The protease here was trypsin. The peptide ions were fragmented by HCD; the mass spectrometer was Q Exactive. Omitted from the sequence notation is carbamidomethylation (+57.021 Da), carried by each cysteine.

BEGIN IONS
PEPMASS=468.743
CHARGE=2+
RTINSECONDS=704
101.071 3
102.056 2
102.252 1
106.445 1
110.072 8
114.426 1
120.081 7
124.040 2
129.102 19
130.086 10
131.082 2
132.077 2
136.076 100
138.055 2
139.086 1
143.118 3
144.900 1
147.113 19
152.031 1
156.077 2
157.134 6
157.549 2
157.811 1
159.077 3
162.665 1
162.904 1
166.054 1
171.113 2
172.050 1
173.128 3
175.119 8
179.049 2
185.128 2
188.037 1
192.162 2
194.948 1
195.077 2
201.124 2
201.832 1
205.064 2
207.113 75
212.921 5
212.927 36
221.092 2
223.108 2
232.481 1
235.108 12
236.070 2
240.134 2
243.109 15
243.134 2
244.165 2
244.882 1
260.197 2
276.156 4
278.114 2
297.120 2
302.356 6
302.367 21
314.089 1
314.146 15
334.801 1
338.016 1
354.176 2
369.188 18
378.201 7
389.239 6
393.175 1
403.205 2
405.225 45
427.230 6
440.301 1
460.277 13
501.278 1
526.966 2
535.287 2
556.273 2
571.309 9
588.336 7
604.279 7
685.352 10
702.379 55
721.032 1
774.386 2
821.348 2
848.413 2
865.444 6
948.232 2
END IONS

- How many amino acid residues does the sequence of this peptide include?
  Its length is 8 residues.

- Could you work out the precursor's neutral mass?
  The value is 935.471 Da, the product of (m/z − 1.00728) and 2.

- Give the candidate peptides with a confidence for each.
  #1 AYNQALEK, 0.99

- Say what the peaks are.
  147.113 is y(1); 276.156 is y(2); 389.239 is y(3); 460.277 is y(4); 588.336 is y(5); 702.379 is y(6); 865.444 is y(7); 235.108 is b(2); 129.102 is y(1)-H2O; 130.086 is y(1)-NH3; 571.309 is y(5)-NH3; 685.352 is y(6)-NH3; 848.413 is y(7)-NH3; 207.113 is a(2); 157.134 is internal AL-CO; 185.128 is internal AL; 243.109 is internal NQ; 243.134 is internal LE; 278.114 is internal YN; 314.146 is internal NQA; 427.230 is internal NQAL; 101.071 is imm. Q; 102.056 is imm. E; 136.076 is imm. Y